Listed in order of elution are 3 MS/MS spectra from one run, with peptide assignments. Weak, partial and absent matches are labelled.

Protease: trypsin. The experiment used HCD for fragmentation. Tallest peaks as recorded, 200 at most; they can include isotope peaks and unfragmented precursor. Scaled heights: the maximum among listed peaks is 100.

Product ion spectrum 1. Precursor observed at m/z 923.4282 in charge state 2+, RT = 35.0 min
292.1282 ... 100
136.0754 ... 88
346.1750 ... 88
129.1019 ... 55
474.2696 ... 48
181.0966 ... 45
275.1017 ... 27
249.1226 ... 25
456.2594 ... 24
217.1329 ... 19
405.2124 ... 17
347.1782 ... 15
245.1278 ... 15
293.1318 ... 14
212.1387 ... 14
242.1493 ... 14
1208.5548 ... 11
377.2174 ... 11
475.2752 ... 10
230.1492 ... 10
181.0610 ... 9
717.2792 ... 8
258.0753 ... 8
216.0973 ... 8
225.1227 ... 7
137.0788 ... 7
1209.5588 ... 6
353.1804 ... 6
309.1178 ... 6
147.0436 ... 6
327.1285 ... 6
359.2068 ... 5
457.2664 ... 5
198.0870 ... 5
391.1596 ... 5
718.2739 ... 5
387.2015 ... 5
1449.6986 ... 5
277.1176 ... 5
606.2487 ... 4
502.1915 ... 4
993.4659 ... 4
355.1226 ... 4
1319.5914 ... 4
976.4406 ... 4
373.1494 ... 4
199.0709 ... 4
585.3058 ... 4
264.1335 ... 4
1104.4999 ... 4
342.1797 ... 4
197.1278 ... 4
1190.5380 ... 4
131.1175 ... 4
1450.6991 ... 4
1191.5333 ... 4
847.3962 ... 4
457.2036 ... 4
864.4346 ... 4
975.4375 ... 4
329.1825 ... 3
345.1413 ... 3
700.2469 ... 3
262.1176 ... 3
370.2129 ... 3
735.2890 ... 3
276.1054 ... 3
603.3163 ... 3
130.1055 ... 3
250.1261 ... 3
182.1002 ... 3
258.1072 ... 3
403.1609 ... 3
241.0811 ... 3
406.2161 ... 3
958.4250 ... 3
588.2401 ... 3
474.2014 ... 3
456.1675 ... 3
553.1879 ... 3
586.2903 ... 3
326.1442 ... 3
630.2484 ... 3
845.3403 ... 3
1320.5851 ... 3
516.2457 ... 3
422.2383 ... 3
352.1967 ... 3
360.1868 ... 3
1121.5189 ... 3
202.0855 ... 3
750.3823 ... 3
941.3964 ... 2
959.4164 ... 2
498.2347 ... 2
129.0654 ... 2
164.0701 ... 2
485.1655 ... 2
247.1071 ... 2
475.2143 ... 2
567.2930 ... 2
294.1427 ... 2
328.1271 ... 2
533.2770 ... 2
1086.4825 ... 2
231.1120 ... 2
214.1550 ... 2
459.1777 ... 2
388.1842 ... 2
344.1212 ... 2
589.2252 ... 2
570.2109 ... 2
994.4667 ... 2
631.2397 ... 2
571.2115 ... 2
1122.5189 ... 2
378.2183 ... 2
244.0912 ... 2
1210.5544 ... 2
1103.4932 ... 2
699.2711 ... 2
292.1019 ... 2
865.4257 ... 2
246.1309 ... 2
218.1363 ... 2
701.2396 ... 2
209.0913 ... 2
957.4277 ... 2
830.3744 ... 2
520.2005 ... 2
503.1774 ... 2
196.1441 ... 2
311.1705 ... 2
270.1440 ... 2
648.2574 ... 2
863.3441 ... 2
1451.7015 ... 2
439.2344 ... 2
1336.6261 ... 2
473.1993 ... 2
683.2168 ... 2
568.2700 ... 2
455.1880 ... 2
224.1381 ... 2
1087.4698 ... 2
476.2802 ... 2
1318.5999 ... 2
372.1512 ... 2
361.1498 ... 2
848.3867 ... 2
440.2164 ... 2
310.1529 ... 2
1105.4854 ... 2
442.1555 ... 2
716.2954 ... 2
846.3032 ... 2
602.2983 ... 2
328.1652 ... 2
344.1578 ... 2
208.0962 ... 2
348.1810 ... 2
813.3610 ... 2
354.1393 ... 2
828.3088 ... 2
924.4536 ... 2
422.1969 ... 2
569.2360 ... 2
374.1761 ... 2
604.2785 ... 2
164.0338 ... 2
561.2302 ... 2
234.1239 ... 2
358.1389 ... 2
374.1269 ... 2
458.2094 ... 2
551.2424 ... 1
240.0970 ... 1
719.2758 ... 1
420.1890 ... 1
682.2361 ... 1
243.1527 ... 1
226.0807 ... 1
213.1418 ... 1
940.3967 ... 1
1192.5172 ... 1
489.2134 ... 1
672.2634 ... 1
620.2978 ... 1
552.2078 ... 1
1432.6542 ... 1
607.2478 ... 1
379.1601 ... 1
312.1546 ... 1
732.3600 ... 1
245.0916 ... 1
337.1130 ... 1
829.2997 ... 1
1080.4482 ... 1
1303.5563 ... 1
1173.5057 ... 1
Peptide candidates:
#1 (cam)-AEDSGAEQLASEIEPSR 35%
Observed mass: 1844.842 Da
Ions assigned:
| m/z | ion |
|---|---|
| 245.1278 | y2-NH3+ |
| 717.2792 | b7+ |
| 359.2068 | y3+ |
| 718.2739 | b7+ isotope |
| 355.1226 | b3-H2O+ |
| 373.1494 | b3+ |
| 342.1797 | y3-NH3+ |
| 345.1413 | a3+ |
| 258.1072 | b2+ |
| 958.4250 | b9+ |
| 588.2401 | b6+ |
| 845.3403 | b8+ |
| 941.3964 | b9-NH3+ |
| 959.4164 | b9+ isotope |
| 129.0654 | b1+ |
| 570.2109 | b6-H2O+ |
| 699.2711 | b7-H2O+ |
| 246.1309 | y2-NH3+ isotope |
| 442.1555 | b4-H2O+ |
| 828.3088 | b8-NH3+ |
| 240.0970 | b2-H2O+ |
| 719.2758 | b7+ 2nd isotope |
| 940.3967 | b9-H2O+ |
| 829.2997 | b8-NH3+ isotope |

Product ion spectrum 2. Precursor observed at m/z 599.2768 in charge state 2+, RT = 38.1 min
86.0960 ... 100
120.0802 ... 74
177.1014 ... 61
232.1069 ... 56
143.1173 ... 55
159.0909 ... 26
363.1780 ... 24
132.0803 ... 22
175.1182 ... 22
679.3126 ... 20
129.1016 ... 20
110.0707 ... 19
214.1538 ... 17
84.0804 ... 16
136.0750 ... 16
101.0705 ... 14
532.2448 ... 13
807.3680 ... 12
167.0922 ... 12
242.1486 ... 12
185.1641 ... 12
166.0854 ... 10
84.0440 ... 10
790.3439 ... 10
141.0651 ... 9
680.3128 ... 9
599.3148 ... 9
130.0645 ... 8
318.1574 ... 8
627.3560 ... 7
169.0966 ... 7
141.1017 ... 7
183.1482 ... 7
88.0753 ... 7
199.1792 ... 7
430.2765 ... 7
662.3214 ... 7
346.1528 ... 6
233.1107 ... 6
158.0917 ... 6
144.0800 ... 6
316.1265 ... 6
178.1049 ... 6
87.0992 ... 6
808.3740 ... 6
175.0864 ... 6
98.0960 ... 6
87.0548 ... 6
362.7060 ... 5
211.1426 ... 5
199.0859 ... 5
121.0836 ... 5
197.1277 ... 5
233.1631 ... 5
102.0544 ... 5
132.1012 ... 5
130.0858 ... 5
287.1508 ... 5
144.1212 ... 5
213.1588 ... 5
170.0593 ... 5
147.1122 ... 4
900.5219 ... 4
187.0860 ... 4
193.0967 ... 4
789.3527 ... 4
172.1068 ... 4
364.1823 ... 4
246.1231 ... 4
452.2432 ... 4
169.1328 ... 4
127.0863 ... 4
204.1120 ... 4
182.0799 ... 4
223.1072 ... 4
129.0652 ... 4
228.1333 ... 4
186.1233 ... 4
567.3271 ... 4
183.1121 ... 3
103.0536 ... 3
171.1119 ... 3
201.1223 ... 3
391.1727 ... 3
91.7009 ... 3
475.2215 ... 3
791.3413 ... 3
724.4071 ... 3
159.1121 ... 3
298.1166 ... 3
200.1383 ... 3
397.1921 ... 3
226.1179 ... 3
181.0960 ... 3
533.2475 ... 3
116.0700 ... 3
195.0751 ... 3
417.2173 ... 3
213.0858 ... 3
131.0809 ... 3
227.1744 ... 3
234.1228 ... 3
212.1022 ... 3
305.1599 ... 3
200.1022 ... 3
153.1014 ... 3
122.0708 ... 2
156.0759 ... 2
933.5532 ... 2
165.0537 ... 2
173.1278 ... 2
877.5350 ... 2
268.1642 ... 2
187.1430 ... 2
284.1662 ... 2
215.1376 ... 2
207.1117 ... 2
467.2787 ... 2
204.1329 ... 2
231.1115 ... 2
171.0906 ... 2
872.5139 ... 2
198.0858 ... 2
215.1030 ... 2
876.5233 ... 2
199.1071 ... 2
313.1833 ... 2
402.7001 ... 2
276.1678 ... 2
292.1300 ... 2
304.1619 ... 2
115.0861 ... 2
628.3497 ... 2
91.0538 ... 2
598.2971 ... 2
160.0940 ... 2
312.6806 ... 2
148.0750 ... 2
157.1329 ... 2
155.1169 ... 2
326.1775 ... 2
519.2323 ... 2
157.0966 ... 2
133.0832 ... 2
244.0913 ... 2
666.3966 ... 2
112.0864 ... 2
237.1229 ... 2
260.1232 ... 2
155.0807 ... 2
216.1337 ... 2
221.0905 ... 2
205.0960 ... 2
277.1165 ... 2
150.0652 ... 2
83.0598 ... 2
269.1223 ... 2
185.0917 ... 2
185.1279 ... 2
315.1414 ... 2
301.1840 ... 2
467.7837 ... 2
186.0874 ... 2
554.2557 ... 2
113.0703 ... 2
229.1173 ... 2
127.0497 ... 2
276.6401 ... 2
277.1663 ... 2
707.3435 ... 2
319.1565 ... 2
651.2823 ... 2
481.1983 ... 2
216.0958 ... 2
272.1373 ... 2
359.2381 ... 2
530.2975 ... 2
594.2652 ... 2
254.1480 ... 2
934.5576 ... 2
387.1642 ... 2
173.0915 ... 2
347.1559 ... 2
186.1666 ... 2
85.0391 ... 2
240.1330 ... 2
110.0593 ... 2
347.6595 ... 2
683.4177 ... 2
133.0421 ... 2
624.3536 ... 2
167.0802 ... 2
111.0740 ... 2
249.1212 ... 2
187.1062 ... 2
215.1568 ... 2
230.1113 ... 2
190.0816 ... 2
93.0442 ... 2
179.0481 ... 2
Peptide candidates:
#1 (cam)-FWQFGGNER 65%
Observed mass: 1196.539 Da
Ions assigned:
| m/z | ion |
|---|---|
| 120.0802 | imm. F |
| 177.1014 | a1+ |
| 159.0909 | imm. W |
| 363.1780 | a2+ |
| 175.1182 | y1+ |
| 679.3126 | y6+ |
| 101.0705 | imm. Q |
| 532.2448 | y5+ |
| 807.3680 | y7+ |
| 84.0440 | imm. E-H2O |
| 790.3439 | y7-NH3+ |
| 680.3128 | y6+ isotope |
| 158.0917 | y1-NH3+ |
| 178.1049 | a1+ isotope |
| 808.3740 | y7+ isotope |
| 87.0548 | imm. N |
| 121.0836 | imm. F isotope |
| 102.0544 | imm. E |
| 789.3527 | y7-H2O+ |
| 364.1823 | a2+ isotope |
| 391.1727 | b2+ |
| 475.2215 | y4+ |
| 791.3413 | y7-NH3+ isotope |
| 533.2475 | y5+ isotope |
| 304.1619 | y2+ |
| 160.0940 | imm. W isotope |
| 519.2323 | b3+ |
| 112.0864 | imm. R-NH3 |
| 205.0960 | b1+ |

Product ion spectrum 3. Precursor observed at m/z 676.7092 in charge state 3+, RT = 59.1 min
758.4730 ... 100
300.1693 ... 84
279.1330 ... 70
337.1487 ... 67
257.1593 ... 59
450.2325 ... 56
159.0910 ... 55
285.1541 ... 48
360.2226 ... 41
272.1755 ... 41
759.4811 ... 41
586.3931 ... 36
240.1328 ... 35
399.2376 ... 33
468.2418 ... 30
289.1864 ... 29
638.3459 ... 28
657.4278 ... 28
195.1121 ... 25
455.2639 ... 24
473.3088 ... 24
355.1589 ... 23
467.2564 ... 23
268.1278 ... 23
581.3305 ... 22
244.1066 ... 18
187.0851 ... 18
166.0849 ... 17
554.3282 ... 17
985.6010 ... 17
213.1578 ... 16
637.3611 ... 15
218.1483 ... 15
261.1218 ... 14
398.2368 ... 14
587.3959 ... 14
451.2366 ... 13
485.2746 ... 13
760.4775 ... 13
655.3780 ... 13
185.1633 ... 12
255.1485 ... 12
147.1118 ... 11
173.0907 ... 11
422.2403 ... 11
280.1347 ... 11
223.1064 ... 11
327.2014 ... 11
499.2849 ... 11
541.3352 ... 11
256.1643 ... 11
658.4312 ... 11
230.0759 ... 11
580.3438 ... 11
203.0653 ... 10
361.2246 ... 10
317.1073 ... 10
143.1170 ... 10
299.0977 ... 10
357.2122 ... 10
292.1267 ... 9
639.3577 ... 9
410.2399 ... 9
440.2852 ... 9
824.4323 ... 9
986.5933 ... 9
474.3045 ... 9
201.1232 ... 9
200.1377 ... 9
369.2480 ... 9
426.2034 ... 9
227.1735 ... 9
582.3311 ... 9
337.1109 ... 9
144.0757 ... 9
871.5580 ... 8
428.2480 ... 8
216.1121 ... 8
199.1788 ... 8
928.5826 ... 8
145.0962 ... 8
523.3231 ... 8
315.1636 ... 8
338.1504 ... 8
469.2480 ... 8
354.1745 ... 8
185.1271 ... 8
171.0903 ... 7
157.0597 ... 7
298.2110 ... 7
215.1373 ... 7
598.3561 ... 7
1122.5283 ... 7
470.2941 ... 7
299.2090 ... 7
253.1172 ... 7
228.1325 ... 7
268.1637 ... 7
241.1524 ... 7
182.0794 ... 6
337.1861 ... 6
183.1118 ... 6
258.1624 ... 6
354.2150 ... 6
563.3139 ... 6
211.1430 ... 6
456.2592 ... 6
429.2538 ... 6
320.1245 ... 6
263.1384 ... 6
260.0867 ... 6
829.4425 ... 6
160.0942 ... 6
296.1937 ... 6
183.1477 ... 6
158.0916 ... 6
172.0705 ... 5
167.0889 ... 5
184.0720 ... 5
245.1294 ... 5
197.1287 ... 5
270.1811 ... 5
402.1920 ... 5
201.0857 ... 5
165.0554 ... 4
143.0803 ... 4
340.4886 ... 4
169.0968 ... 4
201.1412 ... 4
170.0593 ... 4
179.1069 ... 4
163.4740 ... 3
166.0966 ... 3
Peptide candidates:
#1 (cam)-QVSLLGWSDGGITALIAAAK 65%
Observed mass: 2027.106 Da
Ions assigned:
| m/z | ion |
|---|---|
| 758.4730 | y8+ |
| 257.1593 | a2+ |
| 159.0910 | imm. W |
| 285.1541 | b2+ |
| 360.2226 | y4+ |
| 759.4811 | y8+ isotope |
| 586.3931 | y6+ |
| 468.2418 | b4-NH3+ |
| 289.1864 | y3+ |
| 638.3459 | b6-NH3+ |
| 657.4278 | y7+ |
| 473.3088 | y5+ |
| 355.1589 | b3-NH3+ |
| 467.2564 | b4-H2O+ |
| 268.1278 | b2-NH3+ |
| 581.3305 | b5-NH3+ |
| 244.1066 | internal GW |
| 985.6010 | y11+ |
| 637.3611 | b6-H2O+ |
| 218.1483 | y2+ |
| 587.3959 | y6+ isotope |
| 485.2746 | b4+ |
| 760.4775 | y8+ 2nd isotope |
| 655.3780 | b6+ |
| 147.1118 | y1+ |
| 173.0907 | internal TA |
| 327.2014 | internal IAAA |
| 256.1643 | internal IAA |
| 658.4312 | y7+ isotope |
| 230.0759 | internal DGG |
| 580.3438 | b5-H2O+ |
| 203.0653 | internal SD |
| 361.2246 | y4+ isotope |
| 317.1073 | internal SDGG |
| 639.3577 | b6-NH3+ isotope |
| 824.4323 | b7-NH3+ |
| 986.5933 | y11+ isotope |
| 474.3045 | y5+ isotope |
| 201.1232 | y2-NH3+ |
| 200.1377 | y2-H2O+ |
| 369.2480 | internal ALIA |
| 227.1735 | internal LL |
| 582.3311 | b5-NH3+ isotope |
| 871.5580 | y9+ |
| 216.1121 | internal GW-CO |
| 199.1788 | internal LL-CO |
| 928.5826 | y10+ |
| 145.0962 | y3++ |
| 469.2480 | b4-NH3+ isotope |
| 354.1745 | b3-H2O+ |
| 185.1271 | internal AL |
| 298.2110 | internal ALI |
| 215.1373 | internal IT |
| 598.3561 | b5+ |
| 228.1325 | internal GGI |
| 258.1624 | a2+ isotope |
| 260.0867 | internal SDG |
| 160.0942 | imm. W isotope |
| 158.0916 | a1+ |
| 197.1287 | internal IT-H2O |
| 143.0803 | internal AA |